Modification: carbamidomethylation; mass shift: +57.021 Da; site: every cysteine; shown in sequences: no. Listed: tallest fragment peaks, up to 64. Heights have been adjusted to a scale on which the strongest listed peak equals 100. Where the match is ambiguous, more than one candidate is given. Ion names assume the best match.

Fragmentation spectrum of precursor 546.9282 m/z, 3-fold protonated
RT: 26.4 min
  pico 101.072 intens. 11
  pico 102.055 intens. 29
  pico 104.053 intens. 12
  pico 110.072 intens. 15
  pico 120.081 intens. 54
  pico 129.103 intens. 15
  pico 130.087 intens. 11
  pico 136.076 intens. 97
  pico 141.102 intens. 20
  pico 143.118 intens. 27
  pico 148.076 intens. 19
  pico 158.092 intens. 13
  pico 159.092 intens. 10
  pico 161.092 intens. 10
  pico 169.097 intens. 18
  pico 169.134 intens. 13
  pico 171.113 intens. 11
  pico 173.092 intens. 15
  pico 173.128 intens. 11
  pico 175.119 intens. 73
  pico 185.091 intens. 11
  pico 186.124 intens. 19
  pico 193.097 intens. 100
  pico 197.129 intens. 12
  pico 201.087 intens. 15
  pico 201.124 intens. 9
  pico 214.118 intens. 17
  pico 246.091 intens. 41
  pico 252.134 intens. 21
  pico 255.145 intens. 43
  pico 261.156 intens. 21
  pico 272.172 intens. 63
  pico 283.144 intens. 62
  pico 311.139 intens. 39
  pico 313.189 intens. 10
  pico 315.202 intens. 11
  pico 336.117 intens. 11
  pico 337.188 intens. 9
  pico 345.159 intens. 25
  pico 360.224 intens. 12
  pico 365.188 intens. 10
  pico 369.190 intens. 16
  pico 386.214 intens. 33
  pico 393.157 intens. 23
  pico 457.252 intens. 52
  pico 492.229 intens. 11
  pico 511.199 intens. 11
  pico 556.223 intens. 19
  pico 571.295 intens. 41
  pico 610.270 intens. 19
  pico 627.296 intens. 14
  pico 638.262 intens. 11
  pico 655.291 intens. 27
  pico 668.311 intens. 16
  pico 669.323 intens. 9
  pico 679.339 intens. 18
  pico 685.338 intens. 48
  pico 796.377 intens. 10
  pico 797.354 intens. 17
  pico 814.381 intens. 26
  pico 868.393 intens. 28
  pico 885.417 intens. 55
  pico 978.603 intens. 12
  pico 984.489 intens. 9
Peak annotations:
* 175.119 = y1
* 272.172 = y2
* 386.214 = y3
* 457.252 = y4
* 571.295 = y5
* 685.338 = y6
* 814.381 = y7
* 885.417 = y8
* 984.489 = y9
* 311.139 = b2
* 556.223 = b4
* 655.291 = b5
* 158.092 = y1-17
* 255.145 = y2-17
* 369.190 = y3-17
* 668.311 = y6-17
* 796.377 = y7-18
* 797.354 = y7-17
* 868.393 = y8-17
* 638.262 = b5-17
* 283.144 = a2
* 627.296 = a5
* 143.118 = int VA-28
* 171.113 = int VA
* 173.092 = int AE-28
* 186.124 = int NV-28
* 201.087 = int AE
* 214.118 = int NV
* 246.091 = int MN
* 313.189 = int NVV
* 345.159 = int MNV
* 393.157 = int FMN
* 492.229 = int FMNV
* 102.055 = immonium E
* 104.053 = immonium M
* 120.081 = immonium F
* 136.076 = immonium Y
Leading candidate: YFMNVVAENNANPR
Assignment confidence: secure, 99%
Other candidates: n/a
PTMs: none; Calculated mass: 1637.7620 Da; Precursor neutral mass: 1637.763 Da; Order not shown by the fragments: Y1-F2, M3-N4

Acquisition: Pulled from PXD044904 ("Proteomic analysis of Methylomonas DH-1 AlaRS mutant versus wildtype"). Origin (species): Methylomonas sp. The sample: strain: DH-1; material: cells; medium: nitrate mineral salts medium with 20% methane. The proteins were cleaved with trypsin. Note that the data were acquired on Q Exactive Plus with HCD fragmentation.